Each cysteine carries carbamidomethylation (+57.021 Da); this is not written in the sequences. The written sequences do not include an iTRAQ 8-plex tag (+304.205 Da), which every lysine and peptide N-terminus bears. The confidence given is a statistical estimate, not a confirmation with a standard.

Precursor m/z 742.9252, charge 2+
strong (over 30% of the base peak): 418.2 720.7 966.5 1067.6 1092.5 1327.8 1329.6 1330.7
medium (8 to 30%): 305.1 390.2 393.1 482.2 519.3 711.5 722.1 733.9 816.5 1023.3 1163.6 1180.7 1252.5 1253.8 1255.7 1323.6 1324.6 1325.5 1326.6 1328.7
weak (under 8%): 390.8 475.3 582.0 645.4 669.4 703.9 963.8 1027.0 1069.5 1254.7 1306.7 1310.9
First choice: ITPSLFEAFR, probability 99%
Chemical formula: C63[13C]7H109N16[15N]O18; Calculated mass: 1483.8342 Da; Matched intensity: 46%; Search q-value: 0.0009; Neutral mass: 1483.836 Da; Peptide ends: one end was not made by the enzyme; Order not shown by the fragments: P3-L5, F6-E7, F9-R10
Fragment assignments: 393.1 [y_3] | 669.4 [y_5] | 966.5 [y_8] | 1067.6 [y_9] | 418.2 [b_1] | 519.3 [b_2] | 816.5 [b_5] | 1092.5 [b_7] | 1163.6 [b_8] | 305.1 [y_2-NH3] | 390.2 [a_1] | 733.9 [prec-H2O²⁺]

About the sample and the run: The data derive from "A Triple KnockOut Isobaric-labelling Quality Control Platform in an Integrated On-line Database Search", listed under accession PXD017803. Sample: Saccharomyces cerevisiae. Protease for the digest: trypsin. Fragmentation = CID. The fragment scans are low resolution (about ±0.5 m/z).